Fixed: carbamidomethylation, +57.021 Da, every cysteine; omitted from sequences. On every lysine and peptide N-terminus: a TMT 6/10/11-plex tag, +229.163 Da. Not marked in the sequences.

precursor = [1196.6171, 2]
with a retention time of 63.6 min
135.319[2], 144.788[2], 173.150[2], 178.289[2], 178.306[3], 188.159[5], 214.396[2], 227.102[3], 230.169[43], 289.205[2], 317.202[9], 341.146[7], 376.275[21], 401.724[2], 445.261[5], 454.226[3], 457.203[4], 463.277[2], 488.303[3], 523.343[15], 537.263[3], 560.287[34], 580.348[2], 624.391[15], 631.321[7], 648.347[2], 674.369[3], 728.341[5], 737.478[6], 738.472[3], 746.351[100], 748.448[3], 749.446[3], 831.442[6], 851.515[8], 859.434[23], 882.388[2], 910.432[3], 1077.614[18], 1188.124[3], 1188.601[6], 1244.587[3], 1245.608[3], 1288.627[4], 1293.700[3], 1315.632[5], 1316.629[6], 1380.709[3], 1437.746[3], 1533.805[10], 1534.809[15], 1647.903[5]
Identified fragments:
| m/z | ion |
|---|---|
| 376.28 | y1 +K |
| 523.34 | y2 +F |
| 624.39 | y3 +T |
| 737.48 | y4 +L |
| 851.52 | y5 +N |
| 1077.61 | y7 +PE |
| 1533.81 | y13 |
| 317.20 | b1 +S |
| 445.26 | b2 +Q |
| 560.29 | b3 +D |
| 631.32 | b4 +A |
| 746.35 | b5 +D |
| 859.43 | b6 +L |
| 1244.59 | b11 |
| 1315.63 | b12 +A |
| 728.34 | b5-H2O |
| 289.21 | a1 |
| 831.44 | a6 |
| 227.10 | PE internal |
| 341.15 | PEN internal |
| 454.23 | PENL internal |
| 457.20 | PGSSGA internal |
| 230.17 | tag ion |
| 1316.63 | b12 isotope |
| 1534.81 | y13 isotope |
Call: SQDADLPGSSGAPENLTFK (0.99)
Chemical formula: C98[13C]8H168N24[15N]2O36 | Source protein: Afadin (Afdn, Q9QZQ1) | Order not fixed by the main ion series: P7-G11, P13-E14

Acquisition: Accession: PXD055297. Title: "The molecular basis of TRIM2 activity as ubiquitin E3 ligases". The study covers Homo sapiens and Mus musculus. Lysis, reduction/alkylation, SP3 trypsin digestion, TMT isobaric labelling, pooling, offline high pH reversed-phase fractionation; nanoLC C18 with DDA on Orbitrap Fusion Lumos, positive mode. Sample conditions: method: TMT isobaric labelling, high pH reversed-phase fractionation, nanoLC-MS/MS DDA; fraction: fraction 10. Enzyme used for proteolysis: trypsin. Fragment ions were generated by HCD.